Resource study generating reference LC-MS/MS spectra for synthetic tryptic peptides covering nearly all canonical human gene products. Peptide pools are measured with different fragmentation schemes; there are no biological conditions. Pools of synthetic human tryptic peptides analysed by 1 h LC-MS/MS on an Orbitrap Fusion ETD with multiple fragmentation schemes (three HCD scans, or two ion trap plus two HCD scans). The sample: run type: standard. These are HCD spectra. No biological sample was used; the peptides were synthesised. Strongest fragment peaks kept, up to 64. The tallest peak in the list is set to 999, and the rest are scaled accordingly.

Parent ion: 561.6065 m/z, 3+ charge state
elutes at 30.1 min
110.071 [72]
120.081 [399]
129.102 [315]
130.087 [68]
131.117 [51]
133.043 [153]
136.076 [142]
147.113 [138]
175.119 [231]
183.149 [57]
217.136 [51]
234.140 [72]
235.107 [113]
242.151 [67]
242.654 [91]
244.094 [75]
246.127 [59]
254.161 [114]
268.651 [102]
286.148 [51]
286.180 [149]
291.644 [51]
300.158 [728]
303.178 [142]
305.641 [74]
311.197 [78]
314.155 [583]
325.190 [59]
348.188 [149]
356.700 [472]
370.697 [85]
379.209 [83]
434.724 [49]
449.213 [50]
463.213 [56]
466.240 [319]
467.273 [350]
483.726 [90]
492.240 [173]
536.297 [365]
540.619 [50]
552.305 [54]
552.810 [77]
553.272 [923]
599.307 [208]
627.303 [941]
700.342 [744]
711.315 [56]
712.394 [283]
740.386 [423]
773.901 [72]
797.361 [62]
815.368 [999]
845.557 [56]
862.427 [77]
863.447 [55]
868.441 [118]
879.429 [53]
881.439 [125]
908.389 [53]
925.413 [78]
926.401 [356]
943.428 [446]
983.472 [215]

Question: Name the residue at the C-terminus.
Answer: That is arginine (R).

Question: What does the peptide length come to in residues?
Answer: The peptide is 13 residues long.

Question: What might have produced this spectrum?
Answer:
#1 PRVNC[Carbamidomethyl]LQDFSYQR: 99%

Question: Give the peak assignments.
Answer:
  120.081 imm. F
  133.043 imm. C(cam)
  136.076 imm. Y
  175.119 y1
  234.140 b4^2
  235.107 int. FS
  242.151 int. LQ
  244.094 int. QD
  254.161 b2
  286.148 y2-NH3
  303.178 y2
  305.641 b5-NH3^2
  314.155 b5^2
  370.697 b6^2
  434.724 b7^2
  449.213 y3-NH3
  463.213 y7-H2O^2
  466.240 y3
  467.273 b4
  483.726 b8-NH3^2
  492.240 b8^2
  553.272 y4
  599.307 a5
  627.303 b5
  700.342 y5
  712.394 a6
  740.386 b6
  797.361 y6-H2O
  815.368 y6
  868.441 b7
  925.413 y7-H2O
  926.401 y7-NH3
  943.428 y7
  983.472 b8

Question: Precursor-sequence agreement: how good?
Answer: Using the theoretical m/z of 561.6071, one obtains an error of -1.1 ppm.